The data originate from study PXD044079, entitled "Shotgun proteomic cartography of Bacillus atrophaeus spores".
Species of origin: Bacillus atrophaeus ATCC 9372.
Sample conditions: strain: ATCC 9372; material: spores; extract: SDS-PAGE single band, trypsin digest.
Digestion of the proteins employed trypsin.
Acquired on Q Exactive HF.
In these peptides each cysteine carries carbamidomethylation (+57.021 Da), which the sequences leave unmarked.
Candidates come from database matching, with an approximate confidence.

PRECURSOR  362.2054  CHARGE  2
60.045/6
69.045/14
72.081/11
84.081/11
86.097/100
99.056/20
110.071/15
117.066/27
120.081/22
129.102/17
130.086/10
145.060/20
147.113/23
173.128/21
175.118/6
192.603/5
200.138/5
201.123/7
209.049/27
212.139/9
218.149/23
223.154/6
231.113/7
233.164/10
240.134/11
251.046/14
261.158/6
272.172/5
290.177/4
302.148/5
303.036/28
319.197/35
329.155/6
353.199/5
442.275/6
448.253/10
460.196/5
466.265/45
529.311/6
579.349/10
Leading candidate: GSLFTAK
Est. probability: 99%
PTMs: none; Intensity explained: 65%; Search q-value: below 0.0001; Stretches of unproven order: G1-S2
Labelled peaks: y1 (147.113) | y2 (218.149) | y3 (319.197) | y4 (466.265) | y5 (579.349) | y5++ (290.177) | b2 (145.060) | y1-H2O (129.102) | y1-NH3 (130.086) | y2-H2O (200.138) | y2-NH3 (201.123) | y4-H2O (448.253) | b3-H2O (240.134) | a2 (117.066) | prec-H2O++ (353.199) | int LF-CO (233.164) | int LF (261.158) | imm. S (60.045) | imm. K-NH3 (84.081) | imm. L/I (86.097) | imm. F (120.081)
Apparently also in the isolation window: GRDMVSGLPR, 3+, precursor 363.19. Ions: y1 (175.118) | y2 (272.172) | b3 (329.155) | y4 (442.275) | b4 (460.196) | y5 (529.311)